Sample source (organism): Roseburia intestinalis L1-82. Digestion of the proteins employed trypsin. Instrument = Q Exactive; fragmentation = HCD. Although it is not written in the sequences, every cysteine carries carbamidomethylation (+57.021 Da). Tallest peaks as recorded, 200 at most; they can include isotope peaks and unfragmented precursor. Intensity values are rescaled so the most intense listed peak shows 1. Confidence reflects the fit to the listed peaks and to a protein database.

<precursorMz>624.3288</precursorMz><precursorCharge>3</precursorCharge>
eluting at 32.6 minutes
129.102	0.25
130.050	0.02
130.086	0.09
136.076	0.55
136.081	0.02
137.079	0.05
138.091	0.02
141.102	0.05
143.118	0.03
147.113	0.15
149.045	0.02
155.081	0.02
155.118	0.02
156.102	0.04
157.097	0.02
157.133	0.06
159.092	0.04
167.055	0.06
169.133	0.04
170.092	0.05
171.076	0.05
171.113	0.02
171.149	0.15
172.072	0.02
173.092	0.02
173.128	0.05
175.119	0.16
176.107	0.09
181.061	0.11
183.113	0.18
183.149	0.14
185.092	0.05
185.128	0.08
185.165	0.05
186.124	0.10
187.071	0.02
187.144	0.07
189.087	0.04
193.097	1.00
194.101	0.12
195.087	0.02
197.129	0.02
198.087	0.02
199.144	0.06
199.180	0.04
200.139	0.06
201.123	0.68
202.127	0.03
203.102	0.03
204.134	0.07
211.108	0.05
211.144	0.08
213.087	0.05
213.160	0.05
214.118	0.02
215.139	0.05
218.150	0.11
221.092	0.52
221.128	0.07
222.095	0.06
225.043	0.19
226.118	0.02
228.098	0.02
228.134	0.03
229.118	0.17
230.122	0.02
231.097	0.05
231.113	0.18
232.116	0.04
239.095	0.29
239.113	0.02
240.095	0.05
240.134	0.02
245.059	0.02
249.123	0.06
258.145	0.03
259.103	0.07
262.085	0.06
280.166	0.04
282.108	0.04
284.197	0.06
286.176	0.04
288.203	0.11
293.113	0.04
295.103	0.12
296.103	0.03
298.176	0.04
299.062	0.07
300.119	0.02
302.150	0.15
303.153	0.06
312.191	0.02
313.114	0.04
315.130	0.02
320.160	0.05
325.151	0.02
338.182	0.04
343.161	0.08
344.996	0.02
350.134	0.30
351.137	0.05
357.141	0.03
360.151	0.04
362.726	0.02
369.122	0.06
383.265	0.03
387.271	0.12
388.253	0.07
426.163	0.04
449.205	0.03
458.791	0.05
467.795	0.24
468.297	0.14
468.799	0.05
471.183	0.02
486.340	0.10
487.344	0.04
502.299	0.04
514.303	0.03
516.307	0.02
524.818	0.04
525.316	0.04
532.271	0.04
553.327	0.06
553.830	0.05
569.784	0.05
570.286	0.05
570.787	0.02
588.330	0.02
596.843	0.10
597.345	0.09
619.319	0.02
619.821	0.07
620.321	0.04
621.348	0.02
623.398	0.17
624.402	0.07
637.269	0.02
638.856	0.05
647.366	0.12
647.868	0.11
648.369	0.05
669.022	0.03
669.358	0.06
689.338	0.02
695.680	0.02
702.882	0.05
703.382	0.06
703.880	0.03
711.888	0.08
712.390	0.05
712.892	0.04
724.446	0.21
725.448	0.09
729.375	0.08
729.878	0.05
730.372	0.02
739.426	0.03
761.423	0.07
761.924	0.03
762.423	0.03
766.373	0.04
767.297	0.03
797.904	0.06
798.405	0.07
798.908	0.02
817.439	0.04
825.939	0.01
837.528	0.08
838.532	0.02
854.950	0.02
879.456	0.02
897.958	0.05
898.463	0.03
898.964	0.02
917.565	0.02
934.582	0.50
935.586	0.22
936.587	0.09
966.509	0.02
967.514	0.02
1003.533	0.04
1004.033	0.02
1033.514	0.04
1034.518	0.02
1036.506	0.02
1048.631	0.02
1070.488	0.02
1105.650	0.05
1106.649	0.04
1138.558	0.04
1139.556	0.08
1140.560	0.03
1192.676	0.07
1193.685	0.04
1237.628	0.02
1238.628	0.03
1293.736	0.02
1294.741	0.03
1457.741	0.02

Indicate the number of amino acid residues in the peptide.
Residues: 17.

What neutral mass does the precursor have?
Neutral mass = 3 × (m/z − 1.00728) = 1869.965 Da.

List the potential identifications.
{"GYEVETSGNPLTHVVLR": "99%"}

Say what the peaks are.
175.119 -> y1; 288.203 -> y2; 387.271 -> y3; 486.340 -> y4; 724.446 -> y6; 362.726 -> y6++; 837.528 -> y7; 934.582 -> y8; 467.795 -> y8++; 1048.631 -> y9; 524.818 -> y9++; 1105.650 -> y10; 553.327 -> y10++; 1192.676 -> y11; 596.843 -> y11++; 1293.736 -> y12; 647.366 -> y12++; 711.888 -> y13++; 761.423 -> y14++; 825.939 -> y15++; 221.092 -> b2; 350.134 -> b3; 449.205 -> b4; 458.791 -> y8-H2O++; 516.307 -> y9-NH3++; 588.330 -> y11-NH3++; 638.856 -> y12-NH3++; 702.882 -> y13-H2O++; 703.382 -> y13-NH3++; 193.097 -> a2; 171.076 -> int TS-H2O; 171.149 -> int VV-CO; 172.072 -> int GN; 183.149 -> int PL-CO; 185.165 -> int VL-CO; 187.144 -> int LT-CO; 189.087 -> int TS; 197.129 -> int LT-H2O; 199.144 -> int VV; 201.123 -> int EV-CO; 203.102 -> int ET-CO; 211.108 -> int EV-H2O; 211.144 -> int PL; 213.087 -> int ET-H2O; 213.160 -> int VL; 215.139 -> int LT; 229.118 -> int EV; 231.097 -> int ET; 239.113 -> int TH; 259.103 -> int SGN; 293.113 -> int YE; 312.191 -> int PLT; 338.182 -> int THV; 360.151 -> int TSGN; 136.076 -> imm(Y); 137.079 -> imm(Y) iso1; 194.101 -> a2 iso1; 202.127 -> int EV-CO iso1; 222.095 -> b2 iso1; 230.122 -> int EV iso1; 351.137 -> b3 iso1; 468.297 -> y8++ iso1; 468.799 -> y8++ iso2; 487.344 -> y4 iso1; 525.316 -> y9++ iso1; 553.830 -> y10++ iso1; 597.345 -> y11++ iso1; 647.868 -> y12++ iso1; 648.369 -> y12++ iso2; 703.880 -> y13-NH3++ iso1; 712.390 -> y13++ iso1; 712.892 -> y13++ iso2; 725.448 -> y6 iso1; 761.924 -> y14++ iso1; 762.423 -> y14++ iso2; 838.532 -> y7 iso1; 935.586 -> y8 iso1; 936.587 -> y8 iso2; 1106.649 -> y10 iso1; 1193.685 -> y11 iso1
Probably mixed in: FTALVVVGDGNGHVGAGLGK (3+), giving 147.113 -> y1; 204.134 -> y2; 249.123 -> b2; 320.160 -> b3; 502.299 -> y6; 966.509 -> y11; 1138.558 -> y13; 1237.628 -> y14